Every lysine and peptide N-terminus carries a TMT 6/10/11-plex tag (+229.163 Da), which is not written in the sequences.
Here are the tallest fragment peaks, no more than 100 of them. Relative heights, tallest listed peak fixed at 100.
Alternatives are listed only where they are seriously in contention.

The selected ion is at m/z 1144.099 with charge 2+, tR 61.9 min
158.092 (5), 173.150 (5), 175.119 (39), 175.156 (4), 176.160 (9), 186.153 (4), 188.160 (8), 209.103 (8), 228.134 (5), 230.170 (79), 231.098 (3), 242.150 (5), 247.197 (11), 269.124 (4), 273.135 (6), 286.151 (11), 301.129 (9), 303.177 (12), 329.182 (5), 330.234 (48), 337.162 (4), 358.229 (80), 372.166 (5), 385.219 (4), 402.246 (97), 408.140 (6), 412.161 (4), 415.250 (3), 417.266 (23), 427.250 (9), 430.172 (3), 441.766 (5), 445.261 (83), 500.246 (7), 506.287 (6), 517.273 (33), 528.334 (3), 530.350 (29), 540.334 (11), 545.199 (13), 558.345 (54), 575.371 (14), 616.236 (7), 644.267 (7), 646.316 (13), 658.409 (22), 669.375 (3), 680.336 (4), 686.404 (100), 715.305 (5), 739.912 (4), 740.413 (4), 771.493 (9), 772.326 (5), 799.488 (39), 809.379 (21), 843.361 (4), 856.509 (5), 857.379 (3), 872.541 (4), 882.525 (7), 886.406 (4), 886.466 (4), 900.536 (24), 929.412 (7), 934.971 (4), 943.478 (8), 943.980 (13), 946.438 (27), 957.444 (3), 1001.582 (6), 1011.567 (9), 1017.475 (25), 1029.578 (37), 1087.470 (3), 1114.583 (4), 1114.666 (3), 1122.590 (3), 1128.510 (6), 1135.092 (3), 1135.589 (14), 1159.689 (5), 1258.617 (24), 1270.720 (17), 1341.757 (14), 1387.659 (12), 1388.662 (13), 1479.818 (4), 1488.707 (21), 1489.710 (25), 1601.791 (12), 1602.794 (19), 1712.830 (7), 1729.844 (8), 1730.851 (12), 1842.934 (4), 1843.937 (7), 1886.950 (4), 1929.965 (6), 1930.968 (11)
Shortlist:
- QSLQLTELQAHYEDVQR (99%)
Theoretical neutral mass: 2286.1807 Da | Bonds covered: 15 of 16 | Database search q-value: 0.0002 | Source protein: Paramyosin, long form (Prm, P35415) | Location: 576-592
Fragment assignments: b(4) 686.40; y(3) 402.25; b(2) 445.26; b(1) 358.23; tag ion 230.17; b(3) 558.35; a(1) 330.23; b(5) 799.49; y(1) 175.12; b(7) 1029.58; y(4) 517.27; a(3) 530.35; y(7) 946.44; y(12) iso1 1489.71; y(8) 1017.48; y(10) 1258.62; b(6) 900.54; a(2) 417.27; a(4) 658.41; y(12) 1488.71; y(6) 809.38; y(13) iso1 1602.79; b(9) 1270.72; p-17^2 1135.59; b(10) 1341.76; y(5) 646.32; y(11) iso1 1388.66; HYED internal 545.20; b(14)^2 iso1 943.98; y(14) iso1 1730.85; y(11) 1387.66; y(13) 1601.79; y(2) 303.18; y(16) iso1 1930.97; y(2)-17 286.15; b(3)-18 540.33; b(2)-18 427.25; b(7)-18 1011.57; a(5) 771.49; HY internal 301.13; AH internal 209.10; y(14) 1729.84; b(14)^2 943.48; y(15) iso1 1843.94; b(6)-18 882.53; y(4)-17 500.25; y(7)-17 929.41; y(14)-17 1712.83; y(9)-17 1128.51; a(7) 1001.58; HY-28 internal 273.14; YED internal 408.14; y(16) 1929.97; LQ internal 242.15; AHY internal 372.17; SLQ internal 329.18; VQ internal 228.13; y(1)-17 158.09; b(11)^2 iso1 740.41; b(11)^2 739.91; HYE-18 internal 412.16; QAH internal 337.16; b(14)-17^2 934.97; a(6) 872.54; y(15) 1842.93; y(3)-17 385.22; p-18^2 1135.09; HYE internal 430.17; b(4)-17 669.38; TE internal 231.10

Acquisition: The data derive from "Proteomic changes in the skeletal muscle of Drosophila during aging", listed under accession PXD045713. Sample: Drosophila melanogaster. Experimental condition: run type: fraction series; strain: w1118; material: thorax (skeletal muscle), male; mixed conditions: age 1 week and 8 weeks; fraction: 14. Digestion protease: trypsin. Mass spectrometer Orbitrap Fusion, fragmentation HCD.